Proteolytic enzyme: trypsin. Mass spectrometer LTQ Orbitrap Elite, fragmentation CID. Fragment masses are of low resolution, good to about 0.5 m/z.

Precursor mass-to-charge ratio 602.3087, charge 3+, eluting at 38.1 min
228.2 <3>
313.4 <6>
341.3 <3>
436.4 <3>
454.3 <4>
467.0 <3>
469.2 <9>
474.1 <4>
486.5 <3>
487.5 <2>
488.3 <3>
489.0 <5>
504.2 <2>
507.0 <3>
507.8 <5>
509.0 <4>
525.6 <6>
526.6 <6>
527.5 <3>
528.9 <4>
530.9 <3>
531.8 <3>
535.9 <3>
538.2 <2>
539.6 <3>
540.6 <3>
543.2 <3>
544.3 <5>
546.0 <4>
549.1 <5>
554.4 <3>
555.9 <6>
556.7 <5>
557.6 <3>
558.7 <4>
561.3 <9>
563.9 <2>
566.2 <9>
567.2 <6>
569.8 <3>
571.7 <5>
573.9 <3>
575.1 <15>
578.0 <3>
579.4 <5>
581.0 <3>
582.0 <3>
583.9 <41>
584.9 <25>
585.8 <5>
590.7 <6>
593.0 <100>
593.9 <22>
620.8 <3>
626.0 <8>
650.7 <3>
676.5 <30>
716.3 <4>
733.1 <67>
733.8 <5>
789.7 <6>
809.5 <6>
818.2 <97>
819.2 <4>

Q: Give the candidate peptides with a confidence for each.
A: GLGLLTEAIKDDQM(+15.99)ER
Confidence: near certain, 99%

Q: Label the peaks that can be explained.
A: 579.4 [y4], 469.2 [y7++], 626.0 [y10++], 676.5 [y11++], 733.1 [y12++], 818.2 [y14++], 228.2 [b3], 341.3 [b4], 454.3 [b5], 561.3 [y9++ or y4-H2O]

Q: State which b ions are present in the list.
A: b3, b4 and b5.

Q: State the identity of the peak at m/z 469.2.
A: The signal at m/z 469.2 is annotated y7++: the last 7 residues (KDDQMER), charge 2+.